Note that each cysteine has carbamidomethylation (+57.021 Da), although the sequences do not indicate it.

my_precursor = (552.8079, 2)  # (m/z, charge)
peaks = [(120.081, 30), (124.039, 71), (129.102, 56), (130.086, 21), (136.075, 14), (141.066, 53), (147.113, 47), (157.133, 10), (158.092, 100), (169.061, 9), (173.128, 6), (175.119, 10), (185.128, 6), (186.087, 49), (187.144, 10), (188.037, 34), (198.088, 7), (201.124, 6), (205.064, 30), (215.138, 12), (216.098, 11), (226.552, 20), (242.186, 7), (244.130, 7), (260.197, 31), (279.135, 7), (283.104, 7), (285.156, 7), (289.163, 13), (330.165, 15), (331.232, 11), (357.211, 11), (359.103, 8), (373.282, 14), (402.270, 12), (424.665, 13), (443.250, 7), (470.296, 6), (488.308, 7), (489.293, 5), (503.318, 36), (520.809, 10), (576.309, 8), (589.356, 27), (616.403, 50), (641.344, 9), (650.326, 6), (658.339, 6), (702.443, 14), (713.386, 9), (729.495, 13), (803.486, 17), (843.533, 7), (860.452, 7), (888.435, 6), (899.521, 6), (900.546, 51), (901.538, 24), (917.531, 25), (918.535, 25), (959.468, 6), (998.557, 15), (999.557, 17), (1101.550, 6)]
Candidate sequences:
- GM[Oxidation]GNIITAALK [firm]
Molecular formula: C47H85N13O15S | Calculated monoisotopic mass: 1103.6009 Da | Precursor mass error: +0.3 ppm | Explained intensity: 39% | Taxon: Fervidobacterium changbaicum | Precursor neutral mass: 1103.601 Da | Cleavage: one end was not made by the enzyme | Order not fixed by the main ion series: G1-M2
Annotated peaks: 129.102 y(1)-H2O | 130.086 y(1)-NH3 | 141.066 b(2)-CH4SO | 147.113 y(1) | 198.088 b(3)-CH4SO | 205.064 b(2) | 242.186 y(2)-H2O | 244.130 int. TAA | 260.197 y(2) | 285.156 int. GNI | 331.232 y(3) | 357.211 int. ITAA | 359.103 b(4)-NH3 | 402.270 y(4) | 503.318 y(5) | 520.809 prec-CH4SO²⁺ | 616.403 y(6) | 729.495 y(7) | 843.533 y(8) | 900.546 y(9)

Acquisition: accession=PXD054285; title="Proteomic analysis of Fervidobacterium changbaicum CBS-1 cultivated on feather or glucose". Origin (species): Fervidobacterium changbaicum. The sample: strain: CBS-1; genome: CP026721. Enzyme: trypsin. The data come from Orbitrap Exploris 480.